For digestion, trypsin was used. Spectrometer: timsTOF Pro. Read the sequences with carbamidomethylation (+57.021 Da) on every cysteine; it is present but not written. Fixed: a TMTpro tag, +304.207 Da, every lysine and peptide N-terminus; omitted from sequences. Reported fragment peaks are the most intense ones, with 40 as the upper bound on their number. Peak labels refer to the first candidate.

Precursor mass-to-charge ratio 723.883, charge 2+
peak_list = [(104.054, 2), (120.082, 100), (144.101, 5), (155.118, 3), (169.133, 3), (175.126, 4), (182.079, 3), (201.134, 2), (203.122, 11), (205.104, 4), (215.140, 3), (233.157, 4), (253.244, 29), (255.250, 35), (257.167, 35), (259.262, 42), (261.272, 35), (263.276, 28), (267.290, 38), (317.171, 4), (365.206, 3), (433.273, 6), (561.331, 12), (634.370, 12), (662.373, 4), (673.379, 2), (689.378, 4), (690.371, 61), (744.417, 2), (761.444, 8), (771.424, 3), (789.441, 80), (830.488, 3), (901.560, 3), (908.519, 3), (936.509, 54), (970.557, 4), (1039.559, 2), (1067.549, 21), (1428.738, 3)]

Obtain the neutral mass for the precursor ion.
Result 1445.751 Da; calc: (m/z − 1.00728) × 2.

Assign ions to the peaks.
  104.054 immonium M
  120.082 immonium F
  215.140 y2-H2O
  433.273 b1
  561.331 b2
  662.373 a3
  690.371 b3
  761.444 a4
  771.424 b4-H2O
  789.441 b4
  908.519 a5
  936.509 b5
  1039.559 a6
  1067.549 b6

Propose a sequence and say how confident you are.
QQEVFMFLT (confidence 98%)

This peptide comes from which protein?
Procollagen-lysine,2-oxoglutarate 5-dioxygenase 1 (H671_2g5902, A0A061II70), residues 345 to 353 (shared; other genes: 2).

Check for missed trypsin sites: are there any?
Count: 0.